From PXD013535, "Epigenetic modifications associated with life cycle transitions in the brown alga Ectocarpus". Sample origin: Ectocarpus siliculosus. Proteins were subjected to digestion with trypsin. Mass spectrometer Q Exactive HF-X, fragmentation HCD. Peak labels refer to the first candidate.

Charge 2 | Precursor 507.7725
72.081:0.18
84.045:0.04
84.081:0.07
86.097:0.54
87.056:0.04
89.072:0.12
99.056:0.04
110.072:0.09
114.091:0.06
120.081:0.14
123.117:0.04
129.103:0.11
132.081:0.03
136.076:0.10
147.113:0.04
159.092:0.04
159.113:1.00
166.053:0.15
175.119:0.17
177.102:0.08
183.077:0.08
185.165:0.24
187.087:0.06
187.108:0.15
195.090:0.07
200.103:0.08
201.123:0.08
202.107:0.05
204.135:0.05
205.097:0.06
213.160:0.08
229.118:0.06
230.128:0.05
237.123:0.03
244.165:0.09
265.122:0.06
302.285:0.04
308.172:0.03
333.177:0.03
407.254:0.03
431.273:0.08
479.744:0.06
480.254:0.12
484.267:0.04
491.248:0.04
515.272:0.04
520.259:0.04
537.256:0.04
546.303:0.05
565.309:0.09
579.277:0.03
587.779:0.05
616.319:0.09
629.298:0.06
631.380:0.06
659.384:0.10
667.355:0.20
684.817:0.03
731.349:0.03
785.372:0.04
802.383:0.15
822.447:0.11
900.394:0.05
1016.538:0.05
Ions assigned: y1 +R at 175.12, y4 +PGW at 515.27, y5 +T at 616.32, y6 +D at 731.35, y7 +A at 802.38, b2 +LV at 213.16, a2 at 185.17, imm(V) at 72.08, imm(L/I) at 86.10, imm(W) at 159.09
Leading candidate: LVADTPGWR
Probability: 99%
Modifications: none | Elemental formula: C46H71N13O13 | Calculated monoisotopic mass: 1013.5294 Da | Error: +1.0 ppm | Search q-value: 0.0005 | Observed mass: 1013.530 Da | Order not shown by the fragments: L1-V2, P6-W8
Probably co-isolated: SVGFIGHYLDQKR (3+), giving b2 at 187.11, y3 at 431.27, y4 at 546.30, y5 at 659.38, y6 at 822.45